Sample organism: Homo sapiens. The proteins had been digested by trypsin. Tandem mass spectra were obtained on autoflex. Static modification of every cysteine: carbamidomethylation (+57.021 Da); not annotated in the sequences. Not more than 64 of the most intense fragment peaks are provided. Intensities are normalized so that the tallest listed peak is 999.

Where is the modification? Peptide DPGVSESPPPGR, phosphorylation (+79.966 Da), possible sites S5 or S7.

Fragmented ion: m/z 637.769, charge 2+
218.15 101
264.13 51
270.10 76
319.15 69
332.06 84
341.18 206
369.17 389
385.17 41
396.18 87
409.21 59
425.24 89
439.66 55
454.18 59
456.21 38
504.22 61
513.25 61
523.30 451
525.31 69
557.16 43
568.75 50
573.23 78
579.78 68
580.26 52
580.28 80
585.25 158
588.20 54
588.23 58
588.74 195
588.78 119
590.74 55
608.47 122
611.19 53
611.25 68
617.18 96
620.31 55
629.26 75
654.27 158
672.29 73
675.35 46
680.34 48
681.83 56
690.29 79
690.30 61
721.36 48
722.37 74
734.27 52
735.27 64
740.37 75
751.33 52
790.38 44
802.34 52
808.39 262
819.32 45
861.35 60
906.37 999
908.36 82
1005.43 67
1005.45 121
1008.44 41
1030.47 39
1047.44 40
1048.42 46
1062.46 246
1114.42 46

The site is S7, that is, DPGVSES[Phospho]PPPGR. b5 at 456.21, b6 at 585.25 and y6 at 690.29: consistent with S7, not with S5.

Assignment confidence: firm
Fragment matches: {"b3": 270.10, "a4": 341.18, "b4": 369.17, "b5": 456.21, "y5": 523.30, "y11^2+": 580.26, "b6": 585.25, "precursor-H3PO4^2+": 588.78, "precursor-NH3^2+": 629.26, "b7-H3PO4": 654.27, "y6-H2O": 672.29, "y6": 690.29, "y7-H3PO4": 721.36, "b8-H3PO4": 751.33, "y8-H3PO4": 808.39, "y8": 906.37, "y9": 1005.45, "y10": 1062.46}